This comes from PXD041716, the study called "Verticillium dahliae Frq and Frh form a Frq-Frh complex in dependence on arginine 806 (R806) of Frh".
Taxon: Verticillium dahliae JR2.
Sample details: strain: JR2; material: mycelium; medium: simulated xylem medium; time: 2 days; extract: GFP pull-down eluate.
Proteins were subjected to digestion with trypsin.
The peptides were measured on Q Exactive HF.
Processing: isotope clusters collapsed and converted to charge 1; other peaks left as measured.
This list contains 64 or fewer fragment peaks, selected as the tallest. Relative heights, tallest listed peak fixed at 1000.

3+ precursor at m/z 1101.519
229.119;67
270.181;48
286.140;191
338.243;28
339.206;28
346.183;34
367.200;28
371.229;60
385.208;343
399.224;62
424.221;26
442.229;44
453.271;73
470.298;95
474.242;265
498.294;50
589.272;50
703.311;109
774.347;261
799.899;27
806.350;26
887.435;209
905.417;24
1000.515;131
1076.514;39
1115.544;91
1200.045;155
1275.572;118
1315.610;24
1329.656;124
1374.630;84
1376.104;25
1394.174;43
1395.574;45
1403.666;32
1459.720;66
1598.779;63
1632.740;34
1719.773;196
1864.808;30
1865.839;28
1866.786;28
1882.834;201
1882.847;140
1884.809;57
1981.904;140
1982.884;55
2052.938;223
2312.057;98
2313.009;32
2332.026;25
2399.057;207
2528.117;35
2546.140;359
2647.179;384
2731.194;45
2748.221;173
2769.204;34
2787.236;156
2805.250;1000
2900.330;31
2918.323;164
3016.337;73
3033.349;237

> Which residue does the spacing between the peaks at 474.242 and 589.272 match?
The residue matching the gap of 115.030 is aspartate (D), residue mass 115.027.

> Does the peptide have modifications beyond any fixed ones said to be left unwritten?
Yes, report carbamidomethylation on C11 and carbamidomethylation on C20.

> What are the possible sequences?
VGIDLGTTFSC[Carbamidomethyl]VAVYSNDKC[Carbamidomethyl]DIIANDQGNR
Est. probability: 0.99
Also possible: none

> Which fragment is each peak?
y3: 346.183
y4: 474.242
y5: 589.272
y6: 703.311
y7: 774.347
y8: 887.435
y9: 1000.515
y10: 1115.544
y11: 1275.572
y12: 1403.666
y14: 1632.740
y15: 1719.773
y16: 1882.834
y17: 1981.904
y18: 2052.938
y19^2: 1076.514
y20: 2312.057
y21: 2399.057
y21^2: 1200.045
y22: 2546.140
y23: 2647.179
y24: 2748.221
y24^2: 1374.630
y25: 2805.250
y26: 2918.323
y27: 3033.349
b3: 270.181
b4: 385.208
b5: 498.294
y16-H2O: 1864.808
y22-H2O: 2528.117
y24-NH3: 2731.194
y25-H2O: 2787.236
y26-H2O: 2900.330
y27-NH3: 3016.337
b4-H2O: 367.200
b18-NH3: 1882.847
a5: 470.298
int(ID): 229.119
int(GID): 286.140
int(GIDL): 399.224

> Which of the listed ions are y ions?
y3, y4, y5, y6, y7, y8, y9, y10, y11, y12, y14, y15, y16, y17, y18, y19, y20, y21, y22, y23, y24, y25, y26 and y27.

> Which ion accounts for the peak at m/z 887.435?
At m/z 887.435: y8, corresponding to the last 8 residues (IANDQGNR), charge 1+.